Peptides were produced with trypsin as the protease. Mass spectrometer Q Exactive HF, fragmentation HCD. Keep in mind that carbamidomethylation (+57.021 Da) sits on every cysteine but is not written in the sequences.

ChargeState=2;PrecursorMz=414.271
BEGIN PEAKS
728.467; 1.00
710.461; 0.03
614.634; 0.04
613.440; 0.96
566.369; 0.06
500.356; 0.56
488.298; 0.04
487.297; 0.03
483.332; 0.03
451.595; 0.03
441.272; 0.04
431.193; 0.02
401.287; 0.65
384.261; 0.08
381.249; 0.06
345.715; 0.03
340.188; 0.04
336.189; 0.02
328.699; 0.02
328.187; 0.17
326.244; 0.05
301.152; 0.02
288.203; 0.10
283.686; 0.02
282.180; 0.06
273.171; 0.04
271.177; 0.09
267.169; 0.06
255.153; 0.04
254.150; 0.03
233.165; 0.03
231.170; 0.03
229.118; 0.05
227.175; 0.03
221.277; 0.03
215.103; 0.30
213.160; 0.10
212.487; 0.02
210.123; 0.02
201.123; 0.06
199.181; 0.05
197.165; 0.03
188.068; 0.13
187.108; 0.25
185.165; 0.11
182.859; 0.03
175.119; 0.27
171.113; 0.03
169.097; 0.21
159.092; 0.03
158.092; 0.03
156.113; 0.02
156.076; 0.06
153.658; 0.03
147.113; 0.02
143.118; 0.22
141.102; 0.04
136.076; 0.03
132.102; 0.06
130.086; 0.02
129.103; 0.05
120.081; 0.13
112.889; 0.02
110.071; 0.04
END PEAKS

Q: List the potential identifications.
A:
- VDLVLIR: 0.99

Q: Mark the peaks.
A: 158.092: y1-NH3; 175.119: y1; 185.165: int(LV-CO); 187.108: a2; 199.181: int(LI-CO); 201.123: int(DL-CO); 213.160: int(LV); 215.103: b2; 227.175: int(LI); 229.118: int(DL); 271.177: y2-NH3; 288.203: y2; 326.244: int(LVL); 328.187: b3; 384.261: y3-NH3; 401.287: y3; 441.272: int(DLVL); 483.332: y4-NH3; 500.356: y4; 613.440: y5; 710.461: y6-H2O; 728.467: y6

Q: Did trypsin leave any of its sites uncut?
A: There are none.

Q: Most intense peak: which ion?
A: The signal at m/z 728.467 corresponds to y6, namely the last 6 residues (DLVLIR), charge 1+.

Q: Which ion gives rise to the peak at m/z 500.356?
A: The ion y4 gives the peak at m/z 500.356; it corresponds to the last 4 residues (VLIR), charge 1+.

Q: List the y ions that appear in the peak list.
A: y1, y2, y3, y4, y5 and y6.